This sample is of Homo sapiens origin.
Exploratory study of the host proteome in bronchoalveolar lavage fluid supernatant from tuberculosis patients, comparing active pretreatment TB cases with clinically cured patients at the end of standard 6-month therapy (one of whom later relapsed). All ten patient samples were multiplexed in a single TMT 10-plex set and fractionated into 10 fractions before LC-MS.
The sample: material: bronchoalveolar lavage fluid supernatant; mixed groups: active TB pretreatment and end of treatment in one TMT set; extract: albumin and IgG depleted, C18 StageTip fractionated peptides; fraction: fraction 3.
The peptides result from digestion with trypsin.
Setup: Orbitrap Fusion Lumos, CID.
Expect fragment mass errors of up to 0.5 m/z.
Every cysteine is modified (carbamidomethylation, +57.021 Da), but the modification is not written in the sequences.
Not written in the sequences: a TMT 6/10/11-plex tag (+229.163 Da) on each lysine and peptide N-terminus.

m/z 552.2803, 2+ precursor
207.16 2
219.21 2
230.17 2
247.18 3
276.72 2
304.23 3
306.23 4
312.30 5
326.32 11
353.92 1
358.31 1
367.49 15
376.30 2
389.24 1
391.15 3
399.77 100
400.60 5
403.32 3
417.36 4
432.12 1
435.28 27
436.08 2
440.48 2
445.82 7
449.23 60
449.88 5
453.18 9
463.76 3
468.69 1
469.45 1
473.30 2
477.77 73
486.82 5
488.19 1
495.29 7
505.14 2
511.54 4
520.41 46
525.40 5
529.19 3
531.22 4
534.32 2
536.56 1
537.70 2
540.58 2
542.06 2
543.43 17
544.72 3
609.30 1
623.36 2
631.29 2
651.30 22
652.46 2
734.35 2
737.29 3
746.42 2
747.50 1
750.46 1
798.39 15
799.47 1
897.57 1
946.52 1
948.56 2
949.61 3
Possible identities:
* HQGVM[+15.9949]VGM (confidence 0.99)
Mods: oxidation on M5
Theoretical neutral mass: 1102.5466 Da
Bonds covered: 6 of 7
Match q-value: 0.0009
Measured neutral mass: 1102.546 Da
Termini: one end was not made by the enzyme
Order not fixed by the main ion series: G3-V4
Assignments: 306.23 (y3); 326.32 (b4++); 399.77 (b5++); 449.23 (b6++); 453.18 (y4); 477.77 (b7++); 495.29 (b2); 543.43 (parent-H2O++); 651.30 (b4); 652.46 (b4 M+1); 737.29 (y7); 798.39 (b5); 799.47 (b5 M+1)